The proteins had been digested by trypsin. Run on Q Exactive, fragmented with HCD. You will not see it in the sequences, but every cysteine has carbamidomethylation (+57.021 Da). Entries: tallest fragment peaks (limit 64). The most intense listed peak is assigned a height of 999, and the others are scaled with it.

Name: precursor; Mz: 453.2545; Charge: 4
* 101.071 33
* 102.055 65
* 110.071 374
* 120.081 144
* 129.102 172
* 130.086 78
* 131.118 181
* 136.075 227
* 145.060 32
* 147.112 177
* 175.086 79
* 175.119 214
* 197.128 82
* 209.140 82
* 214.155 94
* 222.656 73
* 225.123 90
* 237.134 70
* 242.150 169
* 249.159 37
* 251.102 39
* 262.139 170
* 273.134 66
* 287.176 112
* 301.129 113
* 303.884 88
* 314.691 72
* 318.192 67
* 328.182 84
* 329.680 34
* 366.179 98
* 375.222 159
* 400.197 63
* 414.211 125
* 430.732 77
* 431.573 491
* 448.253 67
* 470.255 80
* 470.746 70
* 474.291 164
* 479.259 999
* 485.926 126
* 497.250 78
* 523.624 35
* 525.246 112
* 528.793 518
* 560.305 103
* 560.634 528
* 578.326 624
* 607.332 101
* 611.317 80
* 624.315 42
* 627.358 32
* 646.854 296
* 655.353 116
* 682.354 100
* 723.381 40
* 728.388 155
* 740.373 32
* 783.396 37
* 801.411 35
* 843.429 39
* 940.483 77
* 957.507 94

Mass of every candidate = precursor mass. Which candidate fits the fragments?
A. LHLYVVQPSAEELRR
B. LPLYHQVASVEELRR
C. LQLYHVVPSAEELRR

Candidate C: LQLYHVVPSAEELRR. The b and y ion matches total 6 for A, 3 for B and 16 for C.

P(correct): 0.99
Peak identities: y1+ (175.12) | y3++ (222.66) | y4++ (287.18) | y7++ (430.73) | y8+ (957.51) | y8++ (479.26) | y9++ (528.79) | y10++ (578.33) | y11++ (646.85) | y11+++ (431.57) | y12++ (728.39) | y12+++ (485.93) | y13+++ (523.62) | b2+ (242.15) | b5+ (655.35) | b5++ (328.18) | y7-NH3+ (843.43) | y8-NH3+ (940.48) | y8-H2O++ (470.26) | y8-NH3++ (470.75) | b2-NH3+ (225.12) | a2+ (214.16) | a5+ (627.36) | internal VP (197.13) | internal HV-CO (209.14) | internal HV (237.13) | internal YH-CO (273.13) | internal YH (301.13) | internal YHV (400.20) | internal LYH (414.21) | Q immonium (101.07) | E immonium (102.06) | H immonium (110.07) | Y immonium (136.08)